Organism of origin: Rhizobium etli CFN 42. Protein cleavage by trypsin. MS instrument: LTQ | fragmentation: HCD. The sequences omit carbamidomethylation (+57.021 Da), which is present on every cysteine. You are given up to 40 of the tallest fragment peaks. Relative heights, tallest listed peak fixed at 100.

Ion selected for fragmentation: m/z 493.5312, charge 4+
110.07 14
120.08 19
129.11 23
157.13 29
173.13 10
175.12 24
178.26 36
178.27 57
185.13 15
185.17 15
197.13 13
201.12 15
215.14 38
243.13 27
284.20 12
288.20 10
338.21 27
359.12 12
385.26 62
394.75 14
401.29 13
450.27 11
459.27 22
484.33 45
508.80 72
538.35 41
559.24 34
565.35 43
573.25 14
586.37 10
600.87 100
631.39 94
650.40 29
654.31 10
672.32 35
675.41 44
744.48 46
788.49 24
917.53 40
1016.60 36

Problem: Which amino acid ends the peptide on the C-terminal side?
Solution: R = arginine.

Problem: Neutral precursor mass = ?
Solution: First m/z − 1.00728, then × 4: 1970.096 Da.

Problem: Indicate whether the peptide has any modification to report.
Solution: None.

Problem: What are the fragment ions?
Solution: 175.12 [y1 +R]; 288.20 [y2 +L]; 401.29 [y3 +L]; 538.35 [y4 +H]; 675.41 [y5 +H]; 338.21 [y5^2]; 788.49 [y6 +L]; 394.75 [y6^2]; 917.53 [y7 +E]; 459.27 [y7^2]; 1016.60 [y8 +V]; 508.80 [y8^2]; 565.35 [y9^2 +I]; 600.87 [y10^2 +A]; 650.40 [y11^2 +V]; 201.12 [b2 +VT]; 559.24 [b5 +DDQ]; 672.32 [b6 +L]; 450.27 [y7-H2O^2]; 654.31 [b6-H2O]; 173.13 [a2]; 157.13 [int AI-CO]; 185.13 [int AI]; 215.14 [int EL-CO]; 243.13 [int EL]; 284.20 [int LVA]; 359.12 [int DDQ]; 110.07 [H immonium]

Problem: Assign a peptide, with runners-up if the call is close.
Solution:
- VTDDQLVAIVELHHLLR [0.99]

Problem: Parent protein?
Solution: Beta-D-1,6 glucosyltransferase protein (RHE_CH01520, Q2KA13), residues 637 to 653.

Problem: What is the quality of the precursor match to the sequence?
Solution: Calculated m/z: 493.5310; error: +0.4 ppm.

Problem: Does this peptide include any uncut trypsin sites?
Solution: No site was missed.

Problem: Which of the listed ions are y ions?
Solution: y1, y2, y3, y4, y5, y6, y7, y8, y9, y10 and y11.